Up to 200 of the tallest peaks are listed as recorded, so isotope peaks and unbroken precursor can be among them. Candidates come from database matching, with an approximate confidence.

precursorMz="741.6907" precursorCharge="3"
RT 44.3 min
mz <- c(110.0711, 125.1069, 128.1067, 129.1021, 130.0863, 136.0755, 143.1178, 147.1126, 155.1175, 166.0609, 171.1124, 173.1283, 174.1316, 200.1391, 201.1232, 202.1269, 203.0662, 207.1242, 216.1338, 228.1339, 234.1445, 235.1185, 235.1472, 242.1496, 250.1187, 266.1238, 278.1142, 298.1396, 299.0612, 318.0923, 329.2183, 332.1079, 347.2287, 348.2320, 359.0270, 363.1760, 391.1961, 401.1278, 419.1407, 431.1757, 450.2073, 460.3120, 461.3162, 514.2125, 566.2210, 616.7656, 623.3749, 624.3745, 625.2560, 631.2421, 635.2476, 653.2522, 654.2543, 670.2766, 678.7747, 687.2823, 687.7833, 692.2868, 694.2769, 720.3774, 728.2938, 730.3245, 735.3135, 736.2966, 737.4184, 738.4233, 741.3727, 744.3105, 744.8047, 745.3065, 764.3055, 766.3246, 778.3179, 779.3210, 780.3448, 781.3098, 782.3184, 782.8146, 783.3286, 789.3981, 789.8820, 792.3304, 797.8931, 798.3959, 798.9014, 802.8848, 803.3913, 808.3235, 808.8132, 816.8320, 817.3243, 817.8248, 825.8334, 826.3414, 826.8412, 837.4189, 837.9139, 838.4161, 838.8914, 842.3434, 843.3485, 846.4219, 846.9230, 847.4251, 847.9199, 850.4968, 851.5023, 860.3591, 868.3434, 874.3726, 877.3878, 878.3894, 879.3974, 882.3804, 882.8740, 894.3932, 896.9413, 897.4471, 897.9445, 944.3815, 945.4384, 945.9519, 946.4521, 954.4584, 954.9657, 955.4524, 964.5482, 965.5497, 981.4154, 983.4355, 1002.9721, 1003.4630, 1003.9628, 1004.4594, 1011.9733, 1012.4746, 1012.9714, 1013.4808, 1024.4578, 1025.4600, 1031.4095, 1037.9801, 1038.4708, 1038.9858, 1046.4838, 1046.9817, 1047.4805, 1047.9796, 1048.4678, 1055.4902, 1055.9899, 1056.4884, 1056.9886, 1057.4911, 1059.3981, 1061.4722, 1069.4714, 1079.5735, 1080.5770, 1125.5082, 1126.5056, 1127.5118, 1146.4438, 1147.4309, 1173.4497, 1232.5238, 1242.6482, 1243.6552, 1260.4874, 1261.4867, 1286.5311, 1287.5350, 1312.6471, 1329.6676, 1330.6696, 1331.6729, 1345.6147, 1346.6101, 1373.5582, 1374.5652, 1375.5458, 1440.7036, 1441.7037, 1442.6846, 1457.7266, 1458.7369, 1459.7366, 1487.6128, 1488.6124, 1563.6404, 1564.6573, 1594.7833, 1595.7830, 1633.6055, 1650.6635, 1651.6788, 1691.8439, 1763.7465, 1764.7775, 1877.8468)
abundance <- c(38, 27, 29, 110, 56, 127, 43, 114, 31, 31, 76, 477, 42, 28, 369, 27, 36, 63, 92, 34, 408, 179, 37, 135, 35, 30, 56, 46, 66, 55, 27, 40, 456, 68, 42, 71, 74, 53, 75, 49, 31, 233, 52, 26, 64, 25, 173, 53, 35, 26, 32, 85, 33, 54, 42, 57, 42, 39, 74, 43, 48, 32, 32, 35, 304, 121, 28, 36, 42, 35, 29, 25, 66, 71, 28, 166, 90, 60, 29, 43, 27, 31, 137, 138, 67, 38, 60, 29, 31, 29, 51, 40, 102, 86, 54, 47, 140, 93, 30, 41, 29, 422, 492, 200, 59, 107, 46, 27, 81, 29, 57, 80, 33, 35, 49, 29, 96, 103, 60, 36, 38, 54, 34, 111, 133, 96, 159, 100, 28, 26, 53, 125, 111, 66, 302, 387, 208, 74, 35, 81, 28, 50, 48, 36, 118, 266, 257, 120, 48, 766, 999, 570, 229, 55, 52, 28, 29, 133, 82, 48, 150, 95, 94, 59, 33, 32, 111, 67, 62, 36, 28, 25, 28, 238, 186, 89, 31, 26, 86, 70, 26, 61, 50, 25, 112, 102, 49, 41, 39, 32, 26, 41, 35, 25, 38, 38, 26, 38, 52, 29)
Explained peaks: 147.1126 [y1]; 234.1445 [y2]; 347.2287 [y3]; 460.3120 [y4]; 623.3749 [y5]; 737.4184 [y6]; 850.4968 [y7]; 964.5482 [y8]; 1079.5735 [y9]; 1329.6676 [y11]; 1457.7266 [y12]; 1594.7833 [y13]; 797.8931 [y13++]; 1691.8439 [y14]; 846.4219 [y14++]; 896.9413 [y15++]; 954.4584 [y16++]; 1011.9733 [y17++]; 1055.4902 [y18++]; 201.1232 [b2]; 431.1757 [b4]; 894.3932 [b8]; 1373.5582 [b12]; 687.2823 [b12++]; 1763.7465 [b15]; 882.3804 [b15++]; 129.1021 [y1-H2O]; 130.0863 [y1-NH3]; 216.1338 [y2-H2O]; 329.2183 [y3-H2O]; 1312.6471 [y11-NH3]; 1440.7036 [y12-NH3]; 837.4189 [y14-H2O++]; 837.9139 [y14-NH3++]; 945.9519 [y16-NH3++]; 1002.9721 [y17-H2O++]; 1003.4630 [y17-NH3++]; 1046.4838 [y18-H2O++]; 1046.9817 [y18-NH3++]; 298.1396 [b3-H2O]; 514.2125 [b5-H2O]; 678.7747 [b12-NH3++]; 735.3135 [b13-NH3++]; 792.3304 [b14-NH3++]; 173.1283 [a2]; 200.1391 [NL-CO internal]; 203.0662 [SD internal]; 207.1242 [PH-CO internal]; 228.1339 [NL internal]; 235.1185 [PH internal]; 250.1187 [NY-CO internal]; 266.1238 [HQ internal]; 278.1142 [NY internal]; 318.0923 [SDD internal]; 332.1079 [DDT internal]; 363.1760 [PHQ internal]; 391.1961 [LNY internal]; 419.1407 [SDDT internal]; 450.2073 [PHQS internal]; 728.2938 [PHQSYD internal]; 110.0711 [imm(H)]; 136.0755 [imm(Y)]; 174.1316 [a2 isotope]; 202.1269 [b2 isotope]; 235.1472 [y2 isotope]; 348.2320 [y3 isotope]; 461.3162 [y4 isotope]; 624.3745 [y5 isotope]; 687.7833 [b12++ isotope]; 738.4233 [y6 isotope]; 798.3959 [y13++ isotope]; 798.9014 [y13++ 2nd isotope]; 838.4161 [y14-NH3++ isotope]; 846.9230 [y14++ isotope]; 847.4251 [y14++ 2nd isotope]; 847.9199 [y14++ 3rd isotope]; 851.5023 [y7 isotope]; 897.4471 [y15++ isotope]; 897.9445 [y15++ 2nd isotope]; 946.4521 [y16-NH3++ isotope]; 954.9657 [y16++ isotope]; 965.5497 [y8 isotope]; 1003.9628 [y17-NH3++ isotope]; 1004.4594 [y17-NH3++ 2nd isotope]; 1012.4746 [y17++ isotope]; 1012.9714 [y17++ 2nd isotope]; 1013.4808 [y17++ 3rd isotope]; 1047.4805 [y18-NH3++ isotope]; 1047.9796 [y18-NH3++ 2nd isotope]; 1055.9899 [y18++ isotope]; 1056.4884 [y18++ 2nd isotope]; 1056.9886 [y18++ 3rd isotope]; 1080.5770 [y9 isotope]; 1330.6696 [y11 isotope]; 1331.6729 [y11 2nd isotope]; 1374.5652 [b12 isotope]; 1441.7037 [y12-NH3 isotope]; 1458.7369 [y12 isotope]; 1459.7366 [y12 2nd isotope]; 1595.7830 [y13 isotope]
Best candidate: ISDDTPHQSYDNLNYILSK
Probability correct: 99%
Alternatives: none close
Modifications: none; Chemical formula: C97H147N25O35; Cleavages seen: 17 of 18; Protein: 3 beta-hydroxysteroid dehydrogenase/Delta 5-->4-isomerase type 2 (HSD3B2, P26439)

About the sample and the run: The origin of the sample is Homo sapiens. Fragmentation mode: HCD.